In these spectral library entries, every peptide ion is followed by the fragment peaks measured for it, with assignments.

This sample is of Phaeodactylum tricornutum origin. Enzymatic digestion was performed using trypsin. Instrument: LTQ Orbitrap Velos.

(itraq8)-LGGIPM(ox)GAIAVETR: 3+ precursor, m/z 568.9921
- 129.533 3%
- 136.076 3%
- 139.086 3%
- 141.093 3%
- 143.102 3%
- 147.107 3%
- 153.102 17%
- 159.104 3%
- 162.928 3%
- 175.118 11% (y1)
- 181.096 15%
- 201.184 4%
- 203.183 5%
- 217.103 3%
- 219.193 8%
- 238.121 3%
- 245.094 25% (PM(ox) internal)
- 258.153 3% (y2-H2O)
- 259.136 4% (y2-NH3)
- 274.124 3%
- 276.101 4% (M(ox)GA internal)
- 276.166 27% (y2)
- 302.116 30% (PM(ox)G internal)
- 305.208 8%
- 313.191 3%
- 323.212 5%
- 345.158 7%
- 370.156 3%
- 371.734 4%
- 373.151 10% (PM(ox)GA internal)
- 391.983 3%
- 405.209 8% (y3)
- 418.292 26% (b1)
- 422.242 3%
- 435.325 3%
- 439.197 3%
- 451.314 6%
- 463.289 4%
- 475.312 11% (b2)
- 486.227 3%
- 498.776 8% (y10-CH4SO++)
- 504.277 13% (y4)
- 505.288 5%
- 530.776 16% (y10++)
- 532.335 100% (b3)
- 575.311 41% (y5)
- 617.423 34% (a4)
- 645.418 74% (b4)
- 688.394 37% (y6)
- 715.448 3%
- 727.446 4%
- 759.433 9% (y7)
- 816.453 52% (y8)
- 823.245 3%
- 899.490 19% (y9-CH4SO)
- 909.497 3%
- 963.492 9% (y9)
- 996.541 13% (y10-CH4SO)
- 1018.568 3%
- 1060.543 4% (y10)
- 1207.353 3%
- 1301.770 3%
- 1573.361 3%
- 1598.192 3%
Assignment confidence: very strong, 99%

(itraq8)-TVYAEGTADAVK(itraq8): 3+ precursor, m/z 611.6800
- 102.056 6%
- 133.086 8%
- 136.075 6% (immonium Y)
- 170.393 5%
- 175.117 6%
- 219.192 17%
- 221.195 7%
- 250.115 5%
- 255.095 5%
- 258.109 7%
- 305.212 5% (cleaved tag)
- 334.696 6%
- 345.136 7% (GTAD internal)
- 355.067 18%
- 356.070 23%
- 370.219 11%
- 393.225 5%
- 404.544 5%
- 412.898 5%
- 434.734 12%
- 444.273 25%
- 449.243 5%
- 450.314 6%
- 451.313 100% (y1)
- 454.711 5%
- 463.251 7%
- 463.746 5%
- 483.815 5%
- 490.768 14%
- 499.774 6%
- 504.764 23%
- 505.316 21% (b2)
- 506.326 7%
- 513.774 11%
- 540.283 24%
- 545.216 7%
- 550.382 50% (y2)
- 572.316 5%
- 572.834 8%
- 578.639 31%
- 579.337 11%
- 587.076 9%
- 588.798 6%
- 593.315 11%
- 594.367 9%
- 597.798 27%
- 605.669 19% (precursor-H2O+++)
- 621.416 17% (y3)
- 633.321 15%
- 640.077 6%
- 668.388 23% (b3)
- 728.445 5%
- 736.443 34% (y4)
- 739.423 23% (b4)
- 807.484 12% (y5)
- 819.383 6%
- 868.462 25% (b5)
- 919.566 7%
- 925.481 13% (b6)
- 965.544 8% (y7)
- 1008.534 8%
- 1026.520 9% (b7)
- 1283.623 10% (b10)
- 1584.333 5%
Assignment confidence: very strong, 99%

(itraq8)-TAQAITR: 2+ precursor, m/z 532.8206
- 112.086 11% (immonium R-NH3)
- 129.065 11%
- 141.094 16%
- 143.100 15%
- 145.104 13%
- 147.109 13%
- 155.118 14%
- 157.097 20%
- 158.081 19%
- 158.091 18% (y1-NH3)
- 159.104 75%
- 160.087 71%
- 161.110 78%
- 162.094 71%
- 175.118 100% (y1)
- 200.102 13%
- 201.184 47%
- 203.183 36%
- 205.189 17%
- 216.312 10%
- 219.195 23%
- 221.193 12%
- 223.200 10%
- 233.137 9%
- 250.635 9%
- 259.139 33% (y2-NH3)
- 270.145 17%
- 271.139 10% (AQA internal)
- 276.165 22% (y2)
- 301.149 20%
- 305.208 18% (cleaved tag)
- 316.204 28%
- 316.711 17%
- 348.207 21%
- 369.144 10%
- 372.190 29%
- 388.242 20%
- 411.049 9%
- 420.236 29%
- 428.287 18%
- 451.313 32%
- 455.911 9%
- 460.286 11% (y4)
- 464.228 18%
- 469.250 12%
- 477.294 20% (b2)
- 494.329 9%
- 509.667 10%
- 588.338 22% (y5)
- 604.169 11%
- 605.348 23% (b3)
- 631.408 15%
- 659.375 25% (y6)
- 676.386 39% (b4)
- 716.407 21%
- 760.430 90%
- 805.740 10%
- 916.512 11%
- 918.542 14%
- 920.520 17%
- 922.536 21%
- 924.538 16%
- 975.789 9%
- 1049.422 10%
Assignment confidence: very strong, 99%